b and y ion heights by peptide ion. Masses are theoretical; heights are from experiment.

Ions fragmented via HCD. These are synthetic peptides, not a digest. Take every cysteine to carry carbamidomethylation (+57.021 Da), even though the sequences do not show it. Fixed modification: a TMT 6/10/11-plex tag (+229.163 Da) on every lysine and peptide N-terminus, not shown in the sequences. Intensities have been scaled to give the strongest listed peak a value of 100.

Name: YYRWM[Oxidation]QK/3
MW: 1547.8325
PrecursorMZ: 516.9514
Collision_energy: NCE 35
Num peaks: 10
356.703 52 b3^2+
376.276 100 y1
393.234 32 b1
497.279 8 y5^2+
504.334 76 y2
556.297 36 b2
578.810 8 y6^2+
651.370 12 y3
712.398 8 b3
837.449 4 y4

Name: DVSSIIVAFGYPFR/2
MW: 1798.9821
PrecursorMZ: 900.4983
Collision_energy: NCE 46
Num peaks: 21
175.119 37 y1
322.187 3 y2
345.197 100 b1
419.240 20 y3
444.266 22 b2
531.298 27 b3
582.303 7 y4
618.330 63 b4
639.325 7 y5
731.414 57 b5
786.393 5 y6
844.498 33 b6
857.430 5 y7
943.566 10 b7
956.499 5 y8
1014.603 5 b8
1069.583 5 y9
1182.667 2 y10
1269.699 2 y11
1356.731 3 y12
1455.799 5 y13

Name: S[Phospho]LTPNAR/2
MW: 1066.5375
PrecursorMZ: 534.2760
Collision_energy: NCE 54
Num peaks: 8
175.119 100 y1
229.130 19 y4^2+
246.156 23 y2
360.199 5 y3
397.169 13 b1
457.252 35 y4
558.299 5 y5
671.383 3 y6